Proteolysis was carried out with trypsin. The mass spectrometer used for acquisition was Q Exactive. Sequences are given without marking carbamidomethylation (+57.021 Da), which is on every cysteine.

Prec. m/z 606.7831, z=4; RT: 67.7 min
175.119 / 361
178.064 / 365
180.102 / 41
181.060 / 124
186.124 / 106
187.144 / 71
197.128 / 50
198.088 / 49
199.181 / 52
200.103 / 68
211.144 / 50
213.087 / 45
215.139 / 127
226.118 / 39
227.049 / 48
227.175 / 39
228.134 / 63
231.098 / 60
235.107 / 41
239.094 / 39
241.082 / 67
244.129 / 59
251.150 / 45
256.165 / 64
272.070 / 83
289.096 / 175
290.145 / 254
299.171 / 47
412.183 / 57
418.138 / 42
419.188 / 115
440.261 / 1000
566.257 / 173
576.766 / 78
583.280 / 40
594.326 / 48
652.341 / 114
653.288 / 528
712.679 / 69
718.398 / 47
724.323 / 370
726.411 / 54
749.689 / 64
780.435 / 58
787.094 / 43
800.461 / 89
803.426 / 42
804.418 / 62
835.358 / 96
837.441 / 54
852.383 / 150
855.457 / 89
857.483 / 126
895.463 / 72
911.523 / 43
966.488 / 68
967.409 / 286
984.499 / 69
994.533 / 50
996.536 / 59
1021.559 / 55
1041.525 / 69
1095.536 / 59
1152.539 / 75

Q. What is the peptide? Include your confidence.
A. CQEEIDRVLEGKDQASFEDR (almost certain)

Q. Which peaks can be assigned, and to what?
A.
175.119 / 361 y1
178.064 / 365 n/a
180.102 / 41 n/a
181.060 / 124 n/a
186.124 / 106 n/a
187.144 / 71 n/a
197.128 / 50 n/a
198.088 / 49 n/a
199.181 / 52 n/a
200.103 / 68 n/a
211.144 / 50 n/a
213.087 / 45 n/a
215.139 / 127 n/a
226.118 / 39 n/a
227.049 / 48 n/a
227.175 / 39 n/a
228.134 / 63 n/a
231.098 / 60 n/a
235.107 / 41 n/a
239.094 / 39 n/a
241.082 / 67 n/a
244.129 / 59 n/a
251.150 / 45 n/a
256.165 / 64 n/a
272.070 / 83 b2-NH3
289.096 / 175 b2
290.145 / 254 y2
299.171 / 47 n/a
412.183 / 57 n/a
418.138 / 42 b3
419.188 / 115 y3
440.261 / 1000 n/a
566.257 / 173 y4
576.766 / 78 y10²⁺
583.280 / 40 n/a
594.326 / 48 n/a
652.341 / 114 n/a
653.288 / 528 y5
712.679 / 69 y18³⁺
718.398 / 47 n/a
724.323 / 370 y6
726.411 / 54 n/a
749.689 / 64 n/a
780.435 / 58 n/a
787.094 / 43 n/a
800.461 / 89 n/a
803.426 / 42 n/a
804.418 / 62 n/a
835.358 / 96 y7-NH3
837.441 / 54 n/a
852.383 / 150 y7
855.457 / 89 n/a
857.483 / 126 n/a
895.463 / 72 n/a
911.523 / 43 n/a
966.488 / 68 n/a
967.409 / 286 y8
984.499 / 69 n/a
994.533 / 50 n/a
996.536 / 59 n/a
1021.559 / 55 n/a
1041.525 / 69 n/a
1095.536 / 59 n/a
1152.539 / 75 n/a

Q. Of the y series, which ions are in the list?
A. y1, y2, y3, y4, y5, y6, y7, y8, y10 and y18.

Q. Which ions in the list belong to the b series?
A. b2 and b3.

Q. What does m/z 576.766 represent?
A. Ion y10²⁺ is the peak at m/z 576.766: the last 10 residues (GKDQASFEDR), charge 2+.

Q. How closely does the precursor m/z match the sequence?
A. The computed m/z is 606.7829; the error is therefore +0.4 ppm.